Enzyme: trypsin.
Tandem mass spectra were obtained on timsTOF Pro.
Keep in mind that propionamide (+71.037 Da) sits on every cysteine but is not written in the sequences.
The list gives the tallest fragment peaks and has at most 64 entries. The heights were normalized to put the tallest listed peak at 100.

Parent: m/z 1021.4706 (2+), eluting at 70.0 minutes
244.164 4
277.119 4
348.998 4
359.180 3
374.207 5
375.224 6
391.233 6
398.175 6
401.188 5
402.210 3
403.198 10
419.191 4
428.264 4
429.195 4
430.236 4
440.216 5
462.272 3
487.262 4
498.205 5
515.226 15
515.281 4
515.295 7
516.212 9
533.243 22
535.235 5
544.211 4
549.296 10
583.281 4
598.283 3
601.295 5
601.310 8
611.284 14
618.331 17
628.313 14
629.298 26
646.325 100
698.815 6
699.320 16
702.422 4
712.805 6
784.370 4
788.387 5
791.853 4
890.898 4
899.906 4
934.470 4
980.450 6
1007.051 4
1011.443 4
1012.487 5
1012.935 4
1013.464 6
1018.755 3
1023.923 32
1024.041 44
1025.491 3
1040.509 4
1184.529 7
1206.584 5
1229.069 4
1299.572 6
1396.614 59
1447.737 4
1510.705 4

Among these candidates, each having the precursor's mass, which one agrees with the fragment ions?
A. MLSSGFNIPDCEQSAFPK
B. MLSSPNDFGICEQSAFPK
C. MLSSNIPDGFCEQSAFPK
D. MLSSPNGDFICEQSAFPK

Option: C; peptide: MLSSNIPDGFCEQSAFPK.

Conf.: firm
Ion assignments:
| m/z | ion |
|---|---|
| 646.325 | b6 |
| 1396.614 | y12 |
| 629.298 | b6-17 |
| 533.243 | b5 |
| 618.331 | a6 |
| 515.226 | b5-18 |
| 628.313 | b6-18 |
| 549.296 | y5 |
| 403.198 | int. SAFP |
| 516.212 | b5-17 |
| 1184.529 | y10 |
| 698.815 | y12^2 |
| 1299.572 | y11 |
| 391.233 | y3 |
| 980.450 | y8 |
| 374.207 | y3-17 |
| 401.188 | b4-18 |
| 788.387 | y7-18 |
| 440.216 | int. NIPD |
| 244.164 | y2 |
| 890.898 | y16-17^2 |
| 419.191 | b4 |
| 462.272 | y4 |